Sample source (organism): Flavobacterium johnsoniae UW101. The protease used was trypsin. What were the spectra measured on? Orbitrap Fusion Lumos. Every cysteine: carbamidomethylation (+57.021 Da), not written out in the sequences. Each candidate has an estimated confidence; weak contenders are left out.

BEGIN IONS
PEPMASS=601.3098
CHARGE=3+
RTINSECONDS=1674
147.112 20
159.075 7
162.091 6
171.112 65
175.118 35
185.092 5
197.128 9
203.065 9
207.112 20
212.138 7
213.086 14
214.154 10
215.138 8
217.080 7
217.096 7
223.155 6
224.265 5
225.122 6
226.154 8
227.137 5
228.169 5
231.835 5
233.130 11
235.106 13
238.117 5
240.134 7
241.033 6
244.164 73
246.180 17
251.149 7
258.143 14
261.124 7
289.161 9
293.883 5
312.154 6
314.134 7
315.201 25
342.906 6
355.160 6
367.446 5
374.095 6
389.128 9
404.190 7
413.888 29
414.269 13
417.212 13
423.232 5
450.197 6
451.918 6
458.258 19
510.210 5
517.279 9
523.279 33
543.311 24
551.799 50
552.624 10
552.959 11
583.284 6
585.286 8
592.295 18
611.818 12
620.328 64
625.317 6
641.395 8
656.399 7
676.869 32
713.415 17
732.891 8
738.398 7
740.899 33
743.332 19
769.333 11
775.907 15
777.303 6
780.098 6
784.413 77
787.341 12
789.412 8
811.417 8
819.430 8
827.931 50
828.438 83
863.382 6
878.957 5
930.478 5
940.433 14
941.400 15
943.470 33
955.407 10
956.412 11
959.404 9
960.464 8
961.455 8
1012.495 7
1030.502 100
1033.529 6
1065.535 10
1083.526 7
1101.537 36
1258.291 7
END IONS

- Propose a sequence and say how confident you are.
  FSSGAIHGSLTQGIRDR
Chance of being right: 0.90

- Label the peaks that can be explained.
  175.12 -> y1, 207.11 -> a2, 217.10 -> b2-18, 235.11 -> b2, 240.13 -> int. GSL-18, 258.14 -> int. GSL, 423.23 -> y7^2, 450.20 -> b5, 523.28 -> y15^3, 551.80 -> y10^2, 585.29 -> b12-17^2, 611.82 -> y11-17^2, 620.33 -> y11^2, 676.87 -> y12^2, 740.90 -> y14^2, 775.91 -> y15-17^2, 784.41 -> y15^2, 827.93 -> y16^2, 828.44 -> y16^2 isotope